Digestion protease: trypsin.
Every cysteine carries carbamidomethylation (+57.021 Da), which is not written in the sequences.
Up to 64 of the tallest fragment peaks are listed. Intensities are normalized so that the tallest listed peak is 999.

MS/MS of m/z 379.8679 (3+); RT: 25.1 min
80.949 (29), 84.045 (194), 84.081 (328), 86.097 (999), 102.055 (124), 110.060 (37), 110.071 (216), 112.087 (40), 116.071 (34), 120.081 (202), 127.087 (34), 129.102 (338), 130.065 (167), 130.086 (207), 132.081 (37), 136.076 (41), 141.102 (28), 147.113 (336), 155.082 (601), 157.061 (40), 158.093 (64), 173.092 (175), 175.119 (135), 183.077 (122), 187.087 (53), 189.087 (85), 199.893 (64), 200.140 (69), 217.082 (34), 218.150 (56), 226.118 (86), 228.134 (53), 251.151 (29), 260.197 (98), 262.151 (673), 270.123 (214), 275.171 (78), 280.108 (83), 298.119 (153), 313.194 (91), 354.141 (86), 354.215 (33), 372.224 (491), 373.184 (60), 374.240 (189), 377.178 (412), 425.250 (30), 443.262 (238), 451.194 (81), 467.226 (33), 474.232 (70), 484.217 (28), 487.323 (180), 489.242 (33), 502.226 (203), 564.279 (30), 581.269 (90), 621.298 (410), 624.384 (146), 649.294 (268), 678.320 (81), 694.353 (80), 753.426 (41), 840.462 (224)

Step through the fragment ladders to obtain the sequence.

The 3+ precursor ion, m/z 379.8679, has neutral mass 1136.582 Da.

Beginning at water plus a proton (19.018), read the y ions from the C-terminus:
y1 147.113: +128.095 = K
y2 260.197: +113.084 = L/I
y3 374.240: +114.043 = N
y4 487.323: +113.083 = L/I
y5 624.384: +137.061 = H
y6 753.426: +129.042 = E
y7 840.462: +87.036 = S
Remainder from the last y ion to MH+: 297.13 = a gap, left open

The steps fix [297.13]SEHLNLK, where a mass stands for residues that they leave open. L is written for L/I.

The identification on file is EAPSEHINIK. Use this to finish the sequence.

297.13 = EAP (calculated 297.132)
The whole peptide comes to 1136.583 Da, against 1136.582 measured.

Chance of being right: 99%
Assignments: 147.113 is y1, 260.197 is y2, 374.240 is y3, 487.323 is y4, 624.384 is y5, 753.426 is y6, 840.462 is y7, 129.102 is y1-H2O, 130.086 is y1-NH3, 183.077 is b2-H2O, 102.055 is a1, 173.092 is a2, 354.141 is internal-SEH, 451.194 is internal-PSEH, 467.226 is internal-SEHI, 564.279 is internal-PSEHI, 678.320 is internal-PSEHIN, 84.045 is immonium E-H2O, 84.081 is immonium K-NH3, 86.097 is immonium L/I, 110.071 is immonium H